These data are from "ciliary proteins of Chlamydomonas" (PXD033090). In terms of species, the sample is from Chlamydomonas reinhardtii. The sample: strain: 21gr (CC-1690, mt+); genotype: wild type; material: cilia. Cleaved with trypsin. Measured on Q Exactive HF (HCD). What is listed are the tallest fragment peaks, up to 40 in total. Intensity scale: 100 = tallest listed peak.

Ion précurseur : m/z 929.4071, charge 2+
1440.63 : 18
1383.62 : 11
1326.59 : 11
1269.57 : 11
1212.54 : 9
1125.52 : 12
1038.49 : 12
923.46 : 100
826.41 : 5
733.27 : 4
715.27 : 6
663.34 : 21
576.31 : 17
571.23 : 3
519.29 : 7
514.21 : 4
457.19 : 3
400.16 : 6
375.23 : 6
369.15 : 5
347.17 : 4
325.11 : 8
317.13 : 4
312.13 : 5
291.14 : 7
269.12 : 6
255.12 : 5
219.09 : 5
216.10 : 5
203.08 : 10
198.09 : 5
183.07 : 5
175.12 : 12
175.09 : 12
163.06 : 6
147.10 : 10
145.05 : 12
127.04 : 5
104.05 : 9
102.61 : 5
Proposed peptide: MAGGTGGGGSSDPYSGGSSLR, secure, 99%
Elemental formula: C73H116N24O31S | Monoisotopic mass: 1856.7959 Da | Intensity explained: 76% | Bonds covered: 16 of 20 | From protein: Uncharacterized protein (CHLRE_01g012800v5, A8HPD5) | Protein positions: 372-392 | Measured neutral mass: 1856.800 Da | Order not shown by the fragments: M1-A2, G17-S18, S19-L20
Assignments: imm. M = 104.05, a2 = 175.09, y1 = 175.12, GGT-H2O internal = 198.09, b2 = 203.08, GGT internal = 216.10, b4 = 317.13, y3 = 375.23, b5-H2O = 400.16, b6-H2O = 457.19, b7-H2O = 514.21, y5 = 519.29, b8-H2O = 571.23, y6 = 576.31, y7 = 663.34, y8 = 826.41, y9 = 923.46, y10 = 1038.49, y11 = 1125.52, y12 = 1212.54, y13 = 1269.57, y14 = 1326.59, y15 = 1383.62, y16 = 1440.63